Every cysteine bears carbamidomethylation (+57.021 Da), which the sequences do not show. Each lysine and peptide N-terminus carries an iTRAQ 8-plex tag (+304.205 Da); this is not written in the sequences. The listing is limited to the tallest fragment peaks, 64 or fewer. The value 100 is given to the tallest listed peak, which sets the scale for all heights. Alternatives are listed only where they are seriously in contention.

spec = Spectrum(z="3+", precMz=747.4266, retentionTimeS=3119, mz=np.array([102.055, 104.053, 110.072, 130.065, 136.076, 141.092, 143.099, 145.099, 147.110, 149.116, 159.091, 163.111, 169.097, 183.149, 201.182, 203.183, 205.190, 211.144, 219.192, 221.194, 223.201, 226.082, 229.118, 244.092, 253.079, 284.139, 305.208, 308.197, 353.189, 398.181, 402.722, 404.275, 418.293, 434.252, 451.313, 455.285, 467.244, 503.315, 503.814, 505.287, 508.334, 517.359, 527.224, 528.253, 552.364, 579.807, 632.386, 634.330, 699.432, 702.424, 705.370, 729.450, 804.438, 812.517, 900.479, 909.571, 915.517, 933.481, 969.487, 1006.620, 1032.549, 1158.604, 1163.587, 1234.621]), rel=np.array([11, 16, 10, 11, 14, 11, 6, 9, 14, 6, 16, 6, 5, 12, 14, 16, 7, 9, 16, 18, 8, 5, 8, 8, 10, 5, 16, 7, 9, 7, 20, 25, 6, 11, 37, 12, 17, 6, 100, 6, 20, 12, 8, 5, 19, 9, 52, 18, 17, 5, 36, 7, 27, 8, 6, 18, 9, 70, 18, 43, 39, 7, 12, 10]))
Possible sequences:
* EAEAVEVMAPPLFTK | 90%
Theoretical neutral mass: 2239.2384 Da; Intensity explained: 54%; Bonds covered: 14 of 14; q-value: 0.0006; Protein's organism: Penaeus vannamei; Stretches of unproven order: none
Ion assignments: 102.055 is immonium E | 104.053 is immonium M | 169.097 is AP internal | 183.149 is PL-CO internal | 211.144 is PL internal | 229.118 is VE internal | 308.197 is PPL internal | 434.252 is b1+ | 451.313 is y1+ | 455.285 is y5++ | 503.814 is y6++ | 505.287 is b2+ | 552.364 is y2+ | 634.330 is b3+ | 699.432 is y3+ | 705.370 is b4+ | 804.438 is b5+ | 812.517 is y4+ | 909.571 is y5+ | 933.481 is b6+ | 1006.620 is y6+ | 1032.549 is b7+ | 1163.587 is b8+ | 1234.621 is b9+

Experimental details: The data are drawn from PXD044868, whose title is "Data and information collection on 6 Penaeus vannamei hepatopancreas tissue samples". The sample under study is from Penaeus vannamei. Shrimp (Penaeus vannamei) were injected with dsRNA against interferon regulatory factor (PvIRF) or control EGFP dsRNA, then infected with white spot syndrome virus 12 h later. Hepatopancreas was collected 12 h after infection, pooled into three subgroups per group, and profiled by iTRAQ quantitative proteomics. Conditions of this sample: material: hepatopancreas; treatment: white spot syndrome virus infection; time: 12 h post infection. Protease used: trypsin. Run on Q Exactive HF.